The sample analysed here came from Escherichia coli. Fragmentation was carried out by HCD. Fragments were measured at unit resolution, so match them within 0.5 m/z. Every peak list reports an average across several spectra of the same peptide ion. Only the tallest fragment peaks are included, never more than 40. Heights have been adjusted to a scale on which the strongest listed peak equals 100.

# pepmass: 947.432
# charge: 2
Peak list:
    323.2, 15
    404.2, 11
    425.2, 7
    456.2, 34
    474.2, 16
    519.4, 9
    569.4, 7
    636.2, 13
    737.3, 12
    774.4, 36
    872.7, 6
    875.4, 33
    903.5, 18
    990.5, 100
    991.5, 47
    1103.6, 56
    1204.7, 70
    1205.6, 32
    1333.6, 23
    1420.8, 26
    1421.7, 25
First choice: ETQDSETLDTADALEQK
Estimated confidence: 99%
PTMs: none
Share of listed intensity explained: 85%
Bond coverage: 8 of 16
Source protein: RNA polymerase sigma-54 factor (rpoN, P24255)
Taxon: Escherichia coli
Order not fixed by the main ion series: E1-D4, A11-L14, E15-K17
Annotated peaks: y3+ 404.2 | b4-H2O+ 456.2 | b4+ 474.2 | y7+ 774.4 | y8+ 875.4 | y9+ 990.5 | y9+ M+1 991.5 | y10+ 1103.6 | y11+ 1204.7 | y11+ M+1 1205.6 | y12+ 1333.6 | y13+ 1420.8 | y13+ M+1 1421.7